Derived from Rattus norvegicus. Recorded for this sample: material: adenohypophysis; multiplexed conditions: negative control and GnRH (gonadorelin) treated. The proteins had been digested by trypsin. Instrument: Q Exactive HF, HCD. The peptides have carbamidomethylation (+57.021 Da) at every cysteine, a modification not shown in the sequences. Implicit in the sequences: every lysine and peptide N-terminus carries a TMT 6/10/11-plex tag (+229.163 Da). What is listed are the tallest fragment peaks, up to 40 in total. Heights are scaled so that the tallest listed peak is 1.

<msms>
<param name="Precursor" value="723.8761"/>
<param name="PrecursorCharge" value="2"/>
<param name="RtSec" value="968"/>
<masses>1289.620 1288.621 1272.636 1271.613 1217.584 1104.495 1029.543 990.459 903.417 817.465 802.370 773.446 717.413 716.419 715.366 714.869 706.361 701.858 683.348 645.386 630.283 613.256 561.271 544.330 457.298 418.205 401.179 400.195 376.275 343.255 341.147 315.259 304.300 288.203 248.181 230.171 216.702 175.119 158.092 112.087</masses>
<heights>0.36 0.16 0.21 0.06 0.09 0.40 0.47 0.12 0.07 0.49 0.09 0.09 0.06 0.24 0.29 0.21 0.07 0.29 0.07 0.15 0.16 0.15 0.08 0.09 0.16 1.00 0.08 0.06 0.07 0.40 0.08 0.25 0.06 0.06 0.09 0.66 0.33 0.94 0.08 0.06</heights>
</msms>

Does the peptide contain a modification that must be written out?
Nope.

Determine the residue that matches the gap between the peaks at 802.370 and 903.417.
The gap equals 101.047 and corresponds to threonine (T), which has a residue mass of 101.048.

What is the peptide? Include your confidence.
- INSTATPDQDR	99%

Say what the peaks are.
175.119 [y1]; 418.205 [y3]; 630.283 [y5]; 802.370 [y7]; 903.417 [y8]; 990.459 [y9]; 1104.495 [y10]; 343.255 [b1]; 457.298 [b2]; 544.330 [b3]; 716.419 [b5]; 817.465 [b6]; 1029.543 [b8]; 1272.636 [b10]; 158.092 [y1-NH3]; 400.195 [y3-H2O]; 401.179 [y3-NH3]; 613.256 [y5-NH3]; 315.259 [a1]; 714.869 [p-H2O++]; 715.366 [p-NH3++]; 341.147 [int(PDQ)]; 112.087 [immonium R-NH3]; 230.171 [intact tag]

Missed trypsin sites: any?
It has none.